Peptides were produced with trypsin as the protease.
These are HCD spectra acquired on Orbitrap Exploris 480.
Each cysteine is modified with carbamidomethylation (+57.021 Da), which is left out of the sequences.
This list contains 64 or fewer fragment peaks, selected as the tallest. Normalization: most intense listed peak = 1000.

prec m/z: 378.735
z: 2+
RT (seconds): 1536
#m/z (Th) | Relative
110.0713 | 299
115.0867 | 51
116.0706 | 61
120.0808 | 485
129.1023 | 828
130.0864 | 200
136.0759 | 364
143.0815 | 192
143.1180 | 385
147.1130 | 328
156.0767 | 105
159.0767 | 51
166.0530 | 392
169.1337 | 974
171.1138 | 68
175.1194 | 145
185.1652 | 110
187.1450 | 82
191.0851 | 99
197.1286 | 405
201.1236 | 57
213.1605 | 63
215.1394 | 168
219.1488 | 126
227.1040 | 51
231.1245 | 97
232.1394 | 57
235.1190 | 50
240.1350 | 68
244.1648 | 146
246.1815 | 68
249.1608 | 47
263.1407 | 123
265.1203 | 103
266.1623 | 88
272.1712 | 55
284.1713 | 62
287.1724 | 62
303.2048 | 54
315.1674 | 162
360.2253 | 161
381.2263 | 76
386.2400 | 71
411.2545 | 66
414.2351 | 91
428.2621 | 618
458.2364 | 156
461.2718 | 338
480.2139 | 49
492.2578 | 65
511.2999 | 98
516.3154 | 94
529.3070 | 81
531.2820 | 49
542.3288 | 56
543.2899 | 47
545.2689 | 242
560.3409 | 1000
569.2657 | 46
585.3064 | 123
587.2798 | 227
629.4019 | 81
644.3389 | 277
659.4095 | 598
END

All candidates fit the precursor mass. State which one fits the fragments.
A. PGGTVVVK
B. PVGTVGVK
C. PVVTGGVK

Option C: PVVTGGVK.

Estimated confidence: near certain, 99%
Peak identities: 147.1130: y1, 246.1815: y2, 303.2048: y3, 360.2253: y4, 461.2718: y5, 560.3409: y6, 659.4095: y7, 197.1286: b2, 129.1023: y1-H2O, 130.0864: y1-NH3, 542.3288: y6-H2O, 169.1337: a2, 315.1674: int(VTGG)